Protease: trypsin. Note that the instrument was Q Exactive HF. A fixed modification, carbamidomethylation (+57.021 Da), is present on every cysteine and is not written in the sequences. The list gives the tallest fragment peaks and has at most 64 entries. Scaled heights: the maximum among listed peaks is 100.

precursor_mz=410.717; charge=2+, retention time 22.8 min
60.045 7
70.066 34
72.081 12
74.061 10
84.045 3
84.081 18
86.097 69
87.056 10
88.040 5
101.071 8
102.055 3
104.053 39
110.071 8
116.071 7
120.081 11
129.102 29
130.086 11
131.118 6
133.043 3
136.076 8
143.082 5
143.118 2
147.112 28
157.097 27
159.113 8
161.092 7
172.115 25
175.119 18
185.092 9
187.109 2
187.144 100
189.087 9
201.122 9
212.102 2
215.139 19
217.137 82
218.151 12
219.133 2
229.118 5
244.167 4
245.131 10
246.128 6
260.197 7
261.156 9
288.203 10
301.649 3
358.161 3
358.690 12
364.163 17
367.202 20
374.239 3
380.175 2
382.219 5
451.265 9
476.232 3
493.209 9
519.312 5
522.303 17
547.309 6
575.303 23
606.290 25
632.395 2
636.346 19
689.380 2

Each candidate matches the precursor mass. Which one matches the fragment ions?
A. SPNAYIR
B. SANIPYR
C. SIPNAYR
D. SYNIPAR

SPNAYIR, labeled A. Matches among the b and y ions: 7 for A, 2 for B, 3 for C and 2 for D.

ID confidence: probable
Peak assignments: immonium L/I 86.097, immonium P 70.066, a2 157.097, y6²⁺ 367.202, y5 636.346, y1 175.119, y4 522.303, y6-NH3²⁺ 358.690, immonium N 87.056, y2 288.203, b2 185.092, y3 451.265, immonium Y 136.076, a1 60.045